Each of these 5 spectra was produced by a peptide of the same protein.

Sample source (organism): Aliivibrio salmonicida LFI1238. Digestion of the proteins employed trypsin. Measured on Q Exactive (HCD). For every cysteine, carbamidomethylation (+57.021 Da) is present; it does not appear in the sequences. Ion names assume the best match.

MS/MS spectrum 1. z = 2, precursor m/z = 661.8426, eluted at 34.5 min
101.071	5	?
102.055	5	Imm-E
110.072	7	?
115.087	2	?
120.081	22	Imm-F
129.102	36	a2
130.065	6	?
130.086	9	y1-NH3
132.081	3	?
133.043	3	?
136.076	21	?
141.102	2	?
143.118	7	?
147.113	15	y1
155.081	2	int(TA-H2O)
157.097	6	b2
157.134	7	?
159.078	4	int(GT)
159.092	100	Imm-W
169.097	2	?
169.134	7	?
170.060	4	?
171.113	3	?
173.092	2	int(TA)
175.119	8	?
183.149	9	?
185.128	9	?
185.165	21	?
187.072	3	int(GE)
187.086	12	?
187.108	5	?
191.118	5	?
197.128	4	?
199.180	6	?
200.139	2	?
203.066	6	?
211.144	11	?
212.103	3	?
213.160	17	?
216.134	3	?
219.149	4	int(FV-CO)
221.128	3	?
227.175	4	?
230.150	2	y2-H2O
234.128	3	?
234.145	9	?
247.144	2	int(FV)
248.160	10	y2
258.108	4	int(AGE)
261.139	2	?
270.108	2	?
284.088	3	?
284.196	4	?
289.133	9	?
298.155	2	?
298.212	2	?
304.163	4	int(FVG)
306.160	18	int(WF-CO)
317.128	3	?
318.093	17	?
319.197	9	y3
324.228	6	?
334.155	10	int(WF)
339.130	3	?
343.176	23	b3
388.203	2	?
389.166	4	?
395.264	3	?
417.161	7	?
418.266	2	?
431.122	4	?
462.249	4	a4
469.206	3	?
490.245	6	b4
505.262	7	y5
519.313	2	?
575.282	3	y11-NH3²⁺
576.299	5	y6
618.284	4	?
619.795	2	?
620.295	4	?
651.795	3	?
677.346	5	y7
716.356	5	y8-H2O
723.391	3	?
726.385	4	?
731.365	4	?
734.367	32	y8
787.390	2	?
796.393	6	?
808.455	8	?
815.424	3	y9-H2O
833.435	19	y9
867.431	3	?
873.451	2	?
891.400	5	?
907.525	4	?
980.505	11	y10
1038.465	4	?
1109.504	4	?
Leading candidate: GVWFVGTAGEATK, confident, 99%

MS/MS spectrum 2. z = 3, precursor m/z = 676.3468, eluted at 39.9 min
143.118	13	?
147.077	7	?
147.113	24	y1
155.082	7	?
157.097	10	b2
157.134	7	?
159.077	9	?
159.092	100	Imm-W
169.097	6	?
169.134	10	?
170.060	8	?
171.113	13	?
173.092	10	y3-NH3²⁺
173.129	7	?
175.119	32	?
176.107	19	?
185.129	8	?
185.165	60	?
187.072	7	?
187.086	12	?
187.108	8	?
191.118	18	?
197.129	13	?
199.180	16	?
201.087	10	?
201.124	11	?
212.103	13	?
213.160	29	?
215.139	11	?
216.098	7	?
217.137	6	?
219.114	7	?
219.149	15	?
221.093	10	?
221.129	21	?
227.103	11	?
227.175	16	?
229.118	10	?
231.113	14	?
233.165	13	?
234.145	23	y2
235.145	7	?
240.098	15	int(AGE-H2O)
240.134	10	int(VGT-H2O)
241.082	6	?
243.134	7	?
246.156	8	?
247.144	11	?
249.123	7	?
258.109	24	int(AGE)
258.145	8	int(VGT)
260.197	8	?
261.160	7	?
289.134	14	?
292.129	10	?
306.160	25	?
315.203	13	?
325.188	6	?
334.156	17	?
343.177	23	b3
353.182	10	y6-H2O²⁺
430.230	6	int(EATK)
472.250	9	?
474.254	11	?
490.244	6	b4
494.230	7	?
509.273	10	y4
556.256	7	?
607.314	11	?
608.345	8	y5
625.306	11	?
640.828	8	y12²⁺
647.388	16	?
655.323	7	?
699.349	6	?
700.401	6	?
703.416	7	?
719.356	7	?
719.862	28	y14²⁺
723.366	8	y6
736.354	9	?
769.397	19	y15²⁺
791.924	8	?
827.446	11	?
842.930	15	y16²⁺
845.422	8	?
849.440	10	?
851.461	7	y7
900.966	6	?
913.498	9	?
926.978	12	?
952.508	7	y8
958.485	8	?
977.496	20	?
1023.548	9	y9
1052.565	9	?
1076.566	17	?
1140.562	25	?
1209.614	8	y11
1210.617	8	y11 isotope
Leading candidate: GVWFVGTAGEATKDVFQSK, confident, 99%

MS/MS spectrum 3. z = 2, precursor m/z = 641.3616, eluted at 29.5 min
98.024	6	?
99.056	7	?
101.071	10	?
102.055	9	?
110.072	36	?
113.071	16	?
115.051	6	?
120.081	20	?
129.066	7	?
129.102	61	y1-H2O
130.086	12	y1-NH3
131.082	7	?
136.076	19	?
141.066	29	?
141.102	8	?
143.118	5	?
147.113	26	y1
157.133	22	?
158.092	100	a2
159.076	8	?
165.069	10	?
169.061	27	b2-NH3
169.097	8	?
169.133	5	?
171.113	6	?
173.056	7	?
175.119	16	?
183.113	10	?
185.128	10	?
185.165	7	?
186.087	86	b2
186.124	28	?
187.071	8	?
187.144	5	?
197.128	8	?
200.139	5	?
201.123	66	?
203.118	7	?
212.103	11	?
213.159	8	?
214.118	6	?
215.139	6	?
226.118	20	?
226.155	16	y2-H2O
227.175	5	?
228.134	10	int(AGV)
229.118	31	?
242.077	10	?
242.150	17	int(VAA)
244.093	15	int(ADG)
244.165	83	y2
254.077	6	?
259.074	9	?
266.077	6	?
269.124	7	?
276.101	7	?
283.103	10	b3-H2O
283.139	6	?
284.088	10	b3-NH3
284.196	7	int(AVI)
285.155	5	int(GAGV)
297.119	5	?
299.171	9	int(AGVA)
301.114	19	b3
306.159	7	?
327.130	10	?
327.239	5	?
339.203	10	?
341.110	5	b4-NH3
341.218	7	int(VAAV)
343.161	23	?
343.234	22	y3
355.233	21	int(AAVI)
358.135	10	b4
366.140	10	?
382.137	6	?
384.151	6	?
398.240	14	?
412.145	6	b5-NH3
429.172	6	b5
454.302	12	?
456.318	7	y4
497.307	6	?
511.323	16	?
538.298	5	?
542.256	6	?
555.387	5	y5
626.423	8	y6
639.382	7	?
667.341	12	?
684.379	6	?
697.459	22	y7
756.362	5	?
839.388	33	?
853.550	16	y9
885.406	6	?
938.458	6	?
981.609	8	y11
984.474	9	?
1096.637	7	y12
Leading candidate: NADGAGVAAVIVPK, confident, 99%
Likely co-fragmented peptide: DLNVGDEVYTR (2+, m/z 640.81): y1 (175.12), b2 (229.12), b3 (343.16), y4 (538.30), y5 (667.34), y7 (839.39), y8 (938.46)

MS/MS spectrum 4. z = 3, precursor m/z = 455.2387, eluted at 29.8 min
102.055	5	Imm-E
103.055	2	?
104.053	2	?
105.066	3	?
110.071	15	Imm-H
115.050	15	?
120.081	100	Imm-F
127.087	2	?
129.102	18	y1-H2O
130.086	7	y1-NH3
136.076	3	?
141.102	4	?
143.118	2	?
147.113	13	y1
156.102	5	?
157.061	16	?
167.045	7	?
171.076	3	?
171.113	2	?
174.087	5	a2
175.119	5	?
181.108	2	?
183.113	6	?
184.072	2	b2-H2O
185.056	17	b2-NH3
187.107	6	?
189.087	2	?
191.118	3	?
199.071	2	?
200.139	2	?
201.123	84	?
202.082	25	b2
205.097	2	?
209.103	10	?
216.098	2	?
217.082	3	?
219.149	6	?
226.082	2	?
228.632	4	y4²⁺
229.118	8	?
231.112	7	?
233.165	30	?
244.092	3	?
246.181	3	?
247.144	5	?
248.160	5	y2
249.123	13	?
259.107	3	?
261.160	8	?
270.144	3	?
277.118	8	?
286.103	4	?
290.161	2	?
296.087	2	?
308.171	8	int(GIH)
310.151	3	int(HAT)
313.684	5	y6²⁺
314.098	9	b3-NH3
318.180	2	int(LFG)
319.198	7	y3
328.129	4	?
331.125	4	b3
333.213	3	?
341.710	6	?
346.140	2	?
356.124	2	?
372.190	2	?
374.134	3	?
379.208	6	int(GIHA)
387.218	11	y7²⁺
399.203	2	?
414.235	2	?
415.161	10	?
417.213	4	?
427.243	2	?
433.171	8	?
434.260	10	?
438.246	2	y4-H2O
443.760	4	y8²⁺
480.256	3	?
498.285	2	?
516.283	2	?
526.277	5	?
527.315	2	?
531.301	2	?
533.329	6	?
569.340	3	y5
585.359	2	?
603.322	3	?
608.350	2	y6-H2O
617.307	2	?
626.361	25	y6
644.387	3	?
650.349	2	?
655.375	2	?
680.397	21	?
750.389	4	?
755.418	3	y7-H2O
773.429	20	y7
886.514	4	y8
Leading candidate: SNEFLFGIHATK, confident, 99%

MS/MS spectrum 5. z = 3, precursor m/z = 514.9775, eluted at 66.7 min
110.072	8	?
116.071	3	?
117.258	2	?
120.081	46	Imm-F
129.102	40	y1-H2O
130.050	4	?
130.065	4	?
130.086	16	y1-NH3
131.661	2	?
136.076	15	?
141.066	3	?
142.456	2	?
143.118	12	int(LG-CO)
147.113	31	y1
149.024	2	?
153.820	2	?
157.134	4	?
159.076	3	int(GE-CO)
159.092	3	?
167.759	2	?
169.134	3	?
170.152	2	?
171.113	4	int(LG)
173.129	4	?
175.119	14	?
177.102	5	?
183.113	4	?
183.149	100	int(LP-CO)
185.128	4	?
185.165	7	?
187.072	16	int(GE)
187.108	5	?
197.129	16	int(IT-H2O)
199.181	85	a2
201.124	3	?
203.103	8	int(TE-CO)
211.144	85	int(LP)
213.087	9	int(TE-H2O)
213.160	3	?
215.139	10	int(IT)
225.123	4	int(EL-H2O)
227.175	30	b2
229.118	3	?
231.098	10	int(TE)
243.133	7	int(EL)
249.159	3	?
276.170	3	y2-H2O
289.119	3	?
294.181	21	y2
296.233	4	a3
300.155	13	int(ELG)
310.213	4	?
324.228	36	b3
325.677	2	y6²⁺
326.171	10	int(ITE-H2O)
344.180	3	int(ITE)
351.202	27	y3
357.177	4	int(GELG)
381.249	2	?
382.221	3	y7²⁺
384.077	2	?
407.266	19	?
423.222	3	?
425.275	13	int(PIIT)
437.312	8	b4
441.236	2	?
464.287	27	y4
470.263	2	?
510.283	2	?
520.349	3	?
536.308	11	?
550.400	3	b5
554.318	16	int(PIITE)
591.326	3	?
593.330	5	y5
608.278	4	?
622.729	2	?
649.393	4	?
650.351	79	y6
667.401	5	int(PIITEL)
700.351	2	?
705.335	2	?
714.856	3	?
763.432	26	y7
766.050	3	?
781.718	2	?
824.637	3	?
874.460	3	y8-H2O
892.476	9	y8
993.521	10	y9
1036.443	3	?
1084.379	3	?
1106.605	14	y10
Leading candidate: LLPIITELGELGFK, confident, 99%

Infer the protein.
23S rRNA (guanosine-2'-O-)-methyltransferase RlmB (rlmB, B6EMP7).

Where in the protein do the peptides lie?
SNEFLFGIHATK (2-13), LLPIITELGELGFK (37-50), NADGAGVAAVIVPK (116-129), GVWFVGTAGEATK (169-181), GVWFVGTAGEATKDVFQSK (169-187).

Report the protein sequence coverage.
Coverage: 59 of 247 residues, 24%.